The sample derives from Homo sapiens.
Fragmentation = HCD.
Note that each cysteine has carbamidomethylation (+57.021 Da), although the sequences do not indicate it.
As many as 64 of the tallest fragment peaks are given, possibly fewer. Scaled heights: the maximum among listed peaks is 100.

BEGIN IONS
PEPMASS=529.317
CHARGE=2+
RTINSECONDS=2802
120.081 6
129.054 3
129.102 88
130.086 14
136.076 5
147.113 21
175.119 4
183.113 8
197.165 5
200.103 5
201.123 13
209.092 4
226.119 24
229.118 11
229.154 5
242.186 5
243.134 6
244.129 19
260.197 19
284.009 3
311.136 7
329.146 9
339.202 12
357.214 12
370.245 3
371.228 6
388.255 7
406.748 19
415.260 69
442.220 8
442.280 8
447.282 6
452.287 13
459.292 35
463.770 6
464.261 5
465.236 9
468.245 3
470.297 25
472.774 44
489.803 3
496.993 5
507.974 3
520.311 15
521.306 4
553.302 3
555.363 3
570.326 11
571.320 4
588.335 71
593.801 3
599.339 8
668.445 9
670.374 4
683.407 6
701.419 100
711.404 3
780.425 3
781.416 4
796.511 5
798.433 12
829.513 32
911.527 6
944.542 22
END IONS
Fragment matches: y1 = 147.113; y2 = 260.197; y3 = 388.255; y4 = 459.292; y5 = 588.335; y6 = 701.419; y7 = 829.513; y7^2+ = 415.260; y8 = 944.542; y8^2+ = 472.774; b2 = 229.118; b3 = 357.214; b4 = 470.297; b5 = 599.339; b6 = 670.374; b7 = 798.433; b8 = 911.527; y1-H2O = 129.102; y1-NH3 = 130.086; y2-H2O = 242.186; y3-H2O = 370.245; y3-NH3 = 371.228; y5-H2O = 570.326; y6-H2O = 683.407; y7-NH3^2+ = 406.748; y8-H2O^2+ = 463.770; y8-NH3^2+ = 464.261; b3-H2O = 339.202; b4-H2O = 452.287; b7-H2O = 780.425; b7-NH3 = 781.416; a2 = 201.123; prec-H2O^2+ = 520.311; AQ internal = 200.103; LE internal = 243.134; DK internal = 244.129; EAQ-H2O internal = 311.136; EAQ internal = 329.146
Top candidate: LDKLEAQLK (secure, 99%)
PTMs: none
Formula: C47H84N12O15
Theoretical neutral mass: 1056.6179 Da
Intensity explained: 84%
From protein: Cyclin-G2 (CCNG2, Q16589)
Observed mass: 1056.619 Da
Residues the ladder does not order: none